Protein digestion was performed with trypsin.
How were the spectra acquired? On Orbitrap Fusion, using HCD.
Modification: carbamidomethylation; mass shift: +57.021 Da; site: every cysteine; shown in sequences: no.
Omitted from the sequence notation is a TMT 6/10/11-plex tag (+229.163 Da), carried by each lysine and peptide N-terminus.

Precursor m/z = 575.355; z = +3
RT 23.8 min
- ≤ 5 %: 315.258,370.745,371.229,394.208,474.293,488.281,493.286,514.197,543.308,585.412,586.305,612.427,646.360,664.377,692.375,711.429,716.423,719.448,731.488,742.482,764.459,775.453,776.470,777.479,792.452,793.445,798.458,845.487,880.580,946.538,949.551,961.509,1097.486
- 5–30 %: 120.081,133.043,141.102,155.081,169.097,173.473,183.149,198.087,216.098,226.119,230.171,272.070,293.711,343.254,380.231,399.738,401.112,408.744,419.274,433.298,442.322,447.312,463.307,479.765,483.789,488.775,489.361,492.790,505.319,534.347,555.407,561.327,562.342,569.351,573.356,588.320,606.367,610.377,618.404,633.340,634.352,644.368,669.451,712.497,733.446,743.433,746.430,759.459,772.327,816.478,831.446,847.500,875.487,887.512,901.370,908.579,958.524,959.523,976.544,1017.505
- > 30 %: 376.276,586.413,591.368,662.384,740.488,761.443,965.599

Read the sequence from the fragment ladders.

The precursor at m/z 575.355 with charge 3+ has a neutral mass of 1723.043 Da.

y ladder, starting at 19.018 for water plus a proton, read from the C-terminus:
y1 376.276: +357.258 = K(+229.16)
y2 433.298: +57.022 = G
y3 534.347: +101.049 = T
y4 591.368: +57.021 = G
y6 759.459: +168.091 = a gap consistent with A + P
y7 816.478: +57.019 = G
y8 887.512: +71.034 = A
Step from the final y ion to the whole peptide (MH+): 836.54 = an unread stretch

Stepping through the b ions from the N-terminus, beginning from a proton (1.007):
b1 343.254: +342.247 = L/I with the terminal +229.16
b2 442.322: +99.068 = V
b3 555.407: +113.085 = L/I
b4 612.427: +57.020 = G
b5 669.451: +57.024 = G
b6 740.488: +71.037 = A
b8 908.579: +168.091 = a gap consistent with A + P
b9 965.599: +57.020 = G

Joining the ladders at b 740.488 and y 887.512: 97.06 = P

Partial sequence: LVLGGAPAG<168.091>GTGK. L = Leu or Ile.

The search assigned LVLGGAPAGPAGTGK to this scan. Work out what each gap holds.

- PA: calculated 168.090, observed 168.091
Peptide mass: 1723.040 Da (calculated).

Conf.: 0.99
Fragment matches:
y1 +K	376.276
y2 +G	433.298
y3 +T	534.347
y4 +G	591.368
y6 +PA	759.459
y6 2+	380.231
y7 +G	816.478
y7 2+	408.744
y8 +A	887.512
y9 2+ +P	492.790
b1 +L	343.254
b2 +V	442.322
b3 +L	555.407
b4 +G	612.427
b5 +G	669.451
b6 +A	740.488
b8 +PA	908.579
b9 +G	965.599
y4-H2O	573.356
y6-H2O 2+	371.229
y7-H2O 2+	399.738
y9-H2O 2+	483.789
a1	315.258
a6	712.497
a8	880.580
p-H2O 3+	569.351
int GTG-H2O	198.087
int GTG	216.098
int GAP	226.119
int PAGPA	394.208
whole tag	230.171